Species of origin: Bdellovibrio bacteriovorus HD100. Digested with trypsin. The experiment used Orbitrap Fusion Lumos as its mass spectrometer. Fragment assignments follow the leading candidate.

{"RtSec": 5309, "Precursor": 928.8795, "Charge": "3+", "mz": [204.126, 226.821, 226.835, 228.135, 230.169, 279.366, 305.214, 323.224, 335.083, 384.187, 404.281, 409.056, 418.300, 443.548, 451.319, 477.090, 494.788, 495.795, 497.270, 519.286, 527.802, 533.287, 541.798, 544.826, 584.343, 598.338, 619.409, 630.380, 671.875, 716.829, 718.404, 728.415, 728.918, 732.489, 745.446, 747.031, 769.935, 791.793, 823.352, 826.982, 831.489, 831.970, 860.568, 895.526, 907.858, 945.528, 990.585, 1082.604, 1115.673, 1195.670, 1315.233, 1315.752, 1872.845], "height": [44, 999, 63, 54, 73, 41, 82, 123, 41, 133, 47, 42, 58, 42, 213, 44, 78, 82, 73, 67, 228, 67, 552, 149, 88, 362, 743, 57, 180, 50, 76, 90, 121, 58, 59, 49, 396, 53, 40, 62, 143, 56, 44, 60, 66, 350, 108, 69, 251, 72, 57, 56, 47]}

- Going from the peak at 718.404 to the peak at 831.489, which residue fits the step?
  Delta = 113.085; match: leucine or isoleucine (L/I) (residue mass 113.084).

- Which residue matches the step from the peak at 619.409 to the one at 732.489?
  Gap of 113.080 observed, consistent with residue mass 113.084 for leucine or isoleucine (L/I).

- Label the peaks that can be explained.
  451.32 y1 | 619.41 y3 | 732.49 y4 | 1115.67 y8 | 718.40 b4 | 831.49 b5 | 945.53 b6 | 541.80 b7++ | 1195.67 b8 | 598.34 b8++ | 671.88 b9++ | 728.42 b10++ | 533.29 b7-NH3++ | 769.94 b11-H2O++ | 228.14 internal-LN | 384.19 internal-PTGQ | 497.27 internal-PTGQI | 305.21 tag ion | 728.92 b10++ isotope

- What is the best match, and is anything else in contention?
  * [+304.2071]-ENGILNHIFLTLPTGQIPAK[+304.2071] | 99%

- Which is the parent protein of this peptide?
  Putative phosphoglycerol transferase (Bd1676, Q6MMF7), residues 176 to 195.

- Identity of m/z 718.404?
  Identity of m/z 718.404: b4 - the first 4 residues (ENGI), charge 1+.